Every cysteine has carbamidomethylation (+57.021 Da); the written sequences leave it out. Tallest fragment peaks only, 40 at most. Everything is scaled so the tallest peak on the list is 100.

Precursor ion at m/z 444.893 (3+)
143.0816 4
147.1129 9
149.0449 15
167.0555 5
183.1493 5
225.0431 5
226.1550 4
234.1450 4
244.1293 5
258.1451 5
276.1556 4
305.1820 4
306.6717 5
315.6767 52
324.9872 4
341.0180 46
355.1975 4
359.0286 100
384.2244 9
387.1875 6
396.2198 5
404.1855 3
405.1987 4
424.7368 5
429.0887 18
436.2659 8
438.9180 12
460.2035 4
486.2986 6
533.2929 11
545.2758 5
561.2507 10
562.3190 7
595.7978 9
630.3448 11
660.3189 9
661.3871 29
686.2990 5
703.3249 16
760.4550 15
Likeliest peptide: (carb)-VTTDKDPKEEK
Confidence: 0.85
Mods: carbamylation on the N-terminus
Theoretical neutral mass: 1331.6569 Da
Bonds covered: 8 of 10
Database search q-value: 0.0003
Protein match: E3 ubiquitin-protein ligase ZFP91 (ZFP91, Q96JP5)
Residues: 119-129
Taxon: Homo sapiens
Stretches of unproven order: T3-D4, K5-D6
Peak annotations: y5++ at 315.6767, b6+ at 703.3249, y5+ at 630.3448, y4+ at 533.2929, y10++ at 595.7978, y1+ at 147.1129, y3-H2O+ at 387.1875, y9++ at 545.2758, b6-NH3+ at 686.2990, y2-H2O+ at 258.1451, b2+ at 244.1293, y5-H2O++ at 306.6717, y2+ at 276.1556, y3+ at 405.1987, int PKE at 355.1975, b1+ at 143.0816, b4+ at 460.2035

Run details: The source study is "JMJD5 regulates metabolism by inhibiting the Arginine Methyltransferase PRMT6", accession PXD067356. Species in the dataset: Homo sapiens and Mus musculus. The study asks how the dioxygenase JMJD5 acts on its targets and identifies arginine hydroxylation of ISY1, which then inhibits PRMT6. These runs analyse ISY1 in the presence of wild-type or catalytically dead JMJD5, in triplicate, presumably to detect the JMJD5-dependent hydroxylation. Sample conditions: genotype: JMJD5 catalytically dead mutant. Enzymatic digestion was performed using trypsin. MS/MS on Orbitrap Fusion Lumos, fragmentation by HCD.